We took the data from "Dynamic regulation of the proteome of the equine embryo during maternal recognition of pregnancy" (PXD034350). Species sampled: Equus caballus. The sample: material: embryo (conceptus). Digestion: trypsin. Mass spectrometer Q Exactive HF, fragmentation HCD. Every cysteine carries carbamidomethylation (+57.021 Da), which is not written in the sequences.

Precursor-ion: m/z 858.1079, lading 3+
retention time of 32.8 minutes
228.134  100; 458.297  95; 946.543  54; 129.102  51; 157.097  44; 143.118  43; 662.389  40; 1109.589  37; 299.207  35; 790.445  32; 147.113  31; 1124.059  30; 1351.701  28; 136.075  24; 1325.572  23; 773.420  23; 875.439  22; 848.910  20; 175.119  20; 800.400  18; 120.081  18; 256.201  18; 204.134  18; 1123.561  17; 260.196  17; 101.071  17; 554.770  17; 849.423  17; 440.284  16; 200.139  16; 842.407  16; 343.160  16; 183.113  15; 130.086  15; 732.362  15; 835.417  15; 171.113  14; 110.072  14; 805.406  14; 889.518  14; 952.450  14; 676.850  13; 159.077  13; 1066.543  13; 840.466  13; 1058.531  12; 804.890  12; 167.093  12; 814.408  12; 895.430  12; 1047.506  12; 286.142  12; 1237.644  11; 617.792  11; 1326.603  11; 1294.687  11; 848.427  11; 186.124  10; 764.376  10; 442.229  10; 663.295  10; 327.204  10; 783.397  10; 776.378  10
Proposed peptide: VGAVDADKHQSLGGQYGVQGFPTIK (prob. 99%)
Monoisotopic mass: 2571.3082 Da | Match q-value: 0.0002 | Precursor neutral mass: 2571.302 Da | Residues whose order the peaks leave open: V1-G2, A6-S11, G20-F21, P22-T23
Assignments: 101.071: imm Q; 110.072: imm H; 120.081: imm F; 129.102: a2; 130.086: y1-17; 136.075: imm Y; 143.118: internal AV-28; 147.113: y1; 157.097: b2; 171.113: internal AV; 200.139: a3; 228.134: b3; 260.196: y2; 286.142: internal AVD; 299.207: a4; 327.204: b4; 343.160: internal GAVD; 440.284: y4-18; 442.229: b5; 458.297: y4; 554.770: b11^2+; 662.389: y6; 732.362: b15^2+; 773.420: y7-17; 790.445: y7; 804.890: b16-18^2+; 842.407: b17^2+; 875.439: b9-18; 889.518: y8; 946.543: y9; 1109.589: y10; 1123.561: y21^2+; 1124.059: y21^2+ 13C; 1237.644: y11; 1294.687: y12; 1351.701: y13